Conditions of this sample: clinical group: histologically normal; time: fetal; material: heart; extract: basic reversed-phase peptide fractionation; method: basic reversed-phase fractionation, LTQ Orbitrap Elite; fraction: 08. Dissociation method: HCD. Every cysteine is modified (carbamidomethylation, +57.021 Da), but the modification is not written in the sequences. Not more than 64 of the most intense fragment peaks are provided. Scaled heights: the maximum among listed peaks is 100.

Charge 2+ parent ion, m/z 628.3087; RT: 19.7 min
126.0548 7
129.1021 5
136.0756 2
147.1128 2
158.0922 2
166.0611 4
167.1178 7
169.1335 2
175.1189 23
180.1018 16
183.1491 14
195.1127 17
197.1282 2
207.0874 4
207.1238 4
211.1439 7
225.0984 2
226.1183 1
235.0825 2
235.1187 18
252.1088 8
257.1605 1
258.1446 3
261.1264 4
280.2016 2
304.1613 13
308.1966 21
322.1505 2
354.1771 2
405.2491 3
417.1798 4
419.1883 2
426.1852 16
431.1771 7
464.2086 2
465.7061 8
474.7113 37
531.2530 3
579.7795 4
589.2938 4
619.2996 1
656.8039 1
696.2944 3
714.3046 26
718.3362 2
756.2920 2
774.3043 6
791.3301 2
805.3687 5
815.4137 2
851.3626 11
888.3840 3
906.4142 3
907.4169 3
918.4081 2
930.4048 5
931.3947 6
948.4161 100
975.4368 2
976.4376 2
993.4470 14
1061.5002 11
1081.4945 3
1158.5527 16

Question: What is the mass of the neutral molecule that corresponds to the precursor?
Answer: That works out to 1254.603 Da: (m/z − 1.00728) × 2.

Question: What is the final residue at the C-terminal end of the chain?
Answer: The residue is arginine (R).

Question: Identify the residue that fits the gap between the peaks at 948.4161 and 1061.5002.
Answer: The spacing comes out at 113.0841. That corresponds to leucine or isoleucine (L/I), residue mass 113.0841.

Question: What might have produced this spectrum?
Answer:
1. PPIPHSYSSDR (prob. 0.99)

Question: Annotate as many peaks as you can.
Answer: 175.1189 is y1; 464.2086 is y4; 714.3046 is y6; 851.3626 is y7; 426.1852 is y7++; 948.4161 is y8; 474.7113 is y8++; 1061.5002 is y9; 531.2530 is y9++; 1158.5527 is y10; 579.7795 is y10++; 195.1127 is b2; 308.1966 is b3; 405.2491 is b4; 1081.4945 is b10; 158.0922 is y1-NH3; 696.2944 is y6-H2O; 417.1798 is y7-H2O++; 930.4048 is y8-H2O; 931.3947 is y8-NH3; 465.7061 is y8-H2O++; 167.1178 is a2; 280.2016 is a3; 619.2996 is prec-H2O++; 183.1491 is internal PI-CO; 207.0874 is internal HS-H2O; 207.1238 is internal PH-CO; 211.1439 is internal PI; 225.0984 is internal HS; 235.1187 is internal PH; 322.1505 is internal PHS; 136.0756 is Y immonium

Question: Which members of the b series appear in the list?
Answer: b2, b3, b4 and b10.

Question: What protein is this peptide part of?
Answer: Sorbin and SH3 domain-containing protein 2 (SORBS2, O94875), residues 1010 to 1020.

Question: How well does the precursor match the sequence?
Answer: The calculated m/z comes out at 628.3069, for an error of +2.8 ppm.